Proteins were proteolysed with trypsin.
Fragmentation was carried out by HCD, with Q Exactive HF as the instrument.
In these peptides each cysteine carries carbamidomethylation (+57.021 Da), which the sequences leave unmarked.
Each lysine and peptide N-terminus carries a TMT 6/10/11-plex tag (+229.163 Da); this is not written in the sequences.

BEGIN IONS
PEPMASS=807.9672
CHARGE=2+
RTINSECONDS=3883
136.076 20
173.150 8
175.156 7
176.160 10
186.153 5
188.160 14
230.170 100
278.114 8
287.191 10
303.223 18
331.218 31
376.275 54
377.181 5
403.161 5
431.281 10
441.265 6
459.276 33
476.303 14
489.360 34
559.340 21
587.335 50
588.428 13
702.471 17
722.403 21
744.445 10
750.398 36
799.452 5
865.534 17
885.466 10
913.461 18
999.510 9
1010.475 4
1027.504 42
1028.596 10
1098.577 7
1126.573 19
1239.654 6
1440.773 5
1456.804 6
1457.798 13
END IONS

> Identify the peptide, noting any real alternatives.
- TQQYYNVLK (prob. 99%)

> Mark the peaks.
tag ion (230.170); y(1) (376.275); b(3) (587.335); b(6) (1027.504); b(4) (750.398); y(2) (489.360); b(2) (459.276); b(1) (331.218); a(3) (559.340); a(4) (722.403); Imm-Y (136.076); b(7) (1126.573); b(5) (913.461); a(1) (303.223); y(4) (702.471); y(5) (865.534); y(3) (588.428); a(2) (431.281); y(6) (1028.596); a(5) (885.466); a(6) (999.510); int. YN (278.114); a(7) (1098.577); b(2)-H2O (441.265); b(8) (1239.654); int. YNV (377.181); parent-NH3++ (799.452); b(6)-NH3 (1010.475)

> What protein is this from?
Medium-chain acyl-CoA ligase ACSF2, mitochondrial (ACSF2, Q96CM8), residues 183 to 191.

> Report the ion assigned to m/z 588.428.
The peak at m/z 588.428 belongs to y(3), i.e. the last 3 residues (VLK), charge 1+.

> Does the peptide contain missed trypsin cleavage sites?
The peptide contains none.

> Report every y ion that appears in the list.
y1, y2, y3, y4, y5 and y6.